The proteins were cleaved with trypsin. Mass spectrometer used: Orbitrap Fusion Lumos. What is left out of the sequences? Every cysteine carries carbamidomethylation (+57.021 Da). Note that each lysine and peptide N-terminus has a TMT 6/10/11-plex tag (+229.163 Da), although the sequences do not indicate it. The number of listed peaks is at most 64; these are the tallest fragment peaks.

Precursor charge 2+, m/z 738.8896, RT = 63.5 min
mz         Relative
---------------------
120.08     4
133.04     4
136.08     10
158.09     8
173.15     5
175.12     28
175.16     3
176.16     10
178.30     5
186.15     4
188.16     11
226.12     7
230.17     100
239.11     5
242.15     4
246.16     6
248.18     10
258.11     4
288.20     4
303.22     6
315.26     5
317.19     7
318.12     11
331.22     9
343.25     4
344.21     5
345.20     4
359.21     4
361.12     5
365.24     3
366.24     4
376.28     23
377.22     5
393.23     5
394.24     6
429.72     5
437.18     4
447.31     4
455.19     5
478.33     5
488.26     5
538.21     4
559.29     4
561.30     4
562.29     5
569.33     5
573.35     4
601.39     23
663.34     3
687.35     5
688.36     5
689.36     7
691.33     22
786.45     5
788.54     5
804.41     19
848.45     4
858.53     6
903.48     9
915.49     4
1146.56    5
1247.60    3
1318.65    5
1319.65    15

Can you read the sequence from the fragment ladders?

Since the precursor at m/z 738.8896 has charge 2+, its neutral mass is 1475.765 Da.

The y-ion series, read from the C-terminus, with a start of 19.018 (water plus a proton):
y1 175.12: +156.10 = R
y2 246.16: +71.04 = A
y3 317.19: +71.03 = A
y(n) 786.45: +469.26 = residues not identified by this step
y(n) 915.49: +129.04 = E
y(n) 1146.56: +231.07 = maybe A + C(+57.02); order not shown
Last y ion to whole peptide (MH+): 330.21 = T with the terminal +229.16

b series, read from the N-terminus, beginning at a proton (1.007):
b1 331.22: +330.21 = T with the terminal +229.16
b3 562.29: +231.07 = maybe A + C(+57.02); order not shown
b4 691.33: +129.04 = E
b5 804.41: +113.08 = L/I
b6 903.48: +99.07 = V

Between the cleavages of b 903.48 and y 317.19, by the precursor mass: 257.11 = maybe A + W, or E + Q; order not shown

Together the steps give T[231.07]ELV[257.11]AAR, with each open stretch written as its mass. Leu and Ile weigh the same, so both are written L.

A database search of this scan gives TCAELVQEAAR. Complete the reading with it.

- C[+57.0215]A: calculated 231.068, observed 231.07
- QE: calculated 257.101, observed 257.11
Total: 1475.761 Da calculated, 1475.765 Da from the precursor.

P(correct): 0.99
Peak annotations: 133.04 [Imm-C(cam)], 158.09 [y1-NH3], 175.12 [y1], 230.17 [whole tag], 246.16 [y2], 303.22 [a1], 317.19 [y3], 331.22 [b1], 361.12 [internal CAE], 562.29 [b3], 663.34 [a4], 691.33 [b4], 786.45 [y7], 804.41 [b5], 903.48 [b6], 915.49 [y8], 1146.56 [y10]